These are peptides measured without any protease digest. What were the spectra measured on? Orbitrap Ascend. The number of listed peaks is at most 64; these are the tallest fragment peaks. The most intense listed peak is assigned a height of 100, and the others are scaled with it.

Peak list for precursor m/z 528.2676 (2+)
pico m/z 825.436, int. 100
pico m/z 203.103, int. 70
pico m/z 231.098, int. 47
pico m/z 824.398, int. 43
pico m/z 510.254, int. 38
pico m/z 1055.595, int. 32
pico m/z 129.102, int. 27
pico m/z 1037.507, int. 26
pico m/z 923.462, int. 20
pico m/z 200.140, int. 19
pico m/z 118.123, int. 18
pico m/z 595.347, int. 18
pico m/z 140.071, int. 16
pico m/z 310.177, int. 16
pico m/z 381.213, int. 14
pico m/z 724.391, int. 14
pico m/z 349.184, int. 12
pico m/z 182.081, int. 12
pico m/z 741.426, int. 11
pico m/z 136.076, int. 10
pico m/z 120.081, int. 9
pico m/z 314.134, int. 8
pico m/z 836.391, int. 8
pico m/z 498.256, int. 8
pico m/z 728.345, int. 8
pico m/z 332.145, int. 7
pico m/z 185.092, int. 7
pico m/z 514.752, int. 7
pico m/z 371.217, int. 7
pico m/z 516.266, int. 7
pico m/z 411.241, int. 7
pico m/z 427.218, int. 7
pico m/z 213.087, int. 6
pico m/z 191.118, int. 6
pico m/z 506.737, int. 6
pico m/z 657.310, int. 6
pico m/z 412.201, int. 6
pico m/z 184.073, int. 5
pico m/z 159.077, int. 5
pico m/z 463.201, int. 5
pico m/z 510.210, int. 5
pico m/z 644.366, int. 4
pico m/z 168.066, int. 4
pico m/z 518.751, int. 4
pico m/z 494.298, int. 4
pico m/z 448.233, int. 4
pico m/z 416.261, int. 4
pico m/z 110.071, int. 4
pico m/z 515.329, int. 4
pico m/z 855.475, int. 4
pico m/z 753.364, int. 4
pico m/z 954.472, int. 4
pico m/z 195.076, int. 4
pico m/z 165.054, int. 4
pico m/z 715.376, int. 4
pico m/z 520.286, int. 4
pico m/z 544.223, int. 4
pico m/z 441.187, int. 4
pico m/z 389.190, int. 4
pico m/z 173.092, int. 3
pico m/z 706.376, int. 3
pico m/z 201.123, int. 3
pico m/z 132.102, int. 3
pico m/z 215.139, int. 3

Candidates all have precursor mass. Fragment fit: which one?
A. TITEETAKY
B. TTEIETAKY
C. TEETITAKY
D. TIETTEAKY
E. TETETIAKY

Which one? E, TETETIAKY. b and y ions with a match: 5 for A, 8 for B, 7 for C, 6 for D and 10 for E.

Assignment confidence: high, 99%
Assigned peaks: y7 825.436; a2 203.103; b2 231.098; int AK 200.140; y5 595.347; y2 310.177; y3 381.213; y6 724.391; y1 182.081; Y immonium 136.076; b3-H2O 314.134; b7-H2O 728.345; b3 332.145; b2-H2O 213.087; b6-H2O 657.310; y4 494.298; y8 954.472; b5-H2O 544.223; y6-H2O 706.376; int TI 215.139